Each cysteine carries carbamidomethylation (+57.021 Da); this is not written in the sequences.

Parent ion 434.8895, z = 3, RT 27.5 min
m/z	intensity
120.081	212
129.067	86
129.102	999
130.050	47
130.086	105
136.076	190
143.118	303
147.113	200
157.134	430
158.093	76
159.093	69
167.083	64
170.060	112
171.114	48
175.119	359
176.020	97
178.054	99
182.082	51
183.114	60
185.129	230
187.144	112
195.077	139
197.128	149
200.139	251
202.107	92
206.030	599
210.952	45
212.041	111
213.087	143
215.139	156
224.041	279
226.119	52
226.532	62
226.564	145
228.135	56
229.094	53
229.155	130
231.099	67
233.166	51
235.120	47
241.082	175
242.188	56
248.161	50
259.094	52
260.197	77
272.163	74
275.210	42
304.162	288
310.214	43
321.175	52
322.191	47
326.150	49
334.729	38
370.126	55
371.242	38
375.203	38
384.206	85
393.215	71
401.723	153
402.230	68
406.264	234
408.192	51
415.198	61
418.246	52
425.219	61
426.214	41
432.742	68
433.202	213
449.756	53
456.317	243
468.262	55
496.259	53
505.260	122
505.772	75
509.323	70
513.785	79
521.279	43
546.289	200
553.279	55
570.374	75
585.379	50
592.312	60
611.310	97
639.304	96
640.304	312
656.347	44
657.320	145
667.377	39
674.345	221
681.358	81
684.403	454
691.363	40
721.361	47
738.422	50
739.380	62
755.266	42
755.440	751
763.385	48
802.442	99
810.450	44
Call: EEEIKQLEER
How sure: 99%
Modifications: none
Elemental formula: C54H91N15O22
Matched intensity: 19%
Cleavages seen: 7 of 9
Measured neutral mass: 1301.647 Da
Peak assignments: y1-NH3 (158.093); y1 (175.119); a2 (231.099); b2-H2O (241.082); b2 (259.094); y2 (304.162); b3-H2O (370.126); y6-NH3++ (393.215); y6++ (401.723); y3-H2O (415.198); y3 (433.202); y7-NH3++ (449.756); y8-H2O++ (513.785); y4 (546.289); b5-H2O (611.310); y5-NH3 (657.320); y5 (674.345); y6 (802.442)

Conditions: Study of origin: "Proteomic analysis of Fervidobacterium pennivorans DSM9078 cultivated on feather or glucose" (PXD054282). The sample under study is from Fervidobacterium pennivorans DSM 9078. Recorded for this sample: strain: DSM 9078; genome: CP003260. The proteins underwent trypsin digestion. The measurements were made on Orbitrap Exploris 480.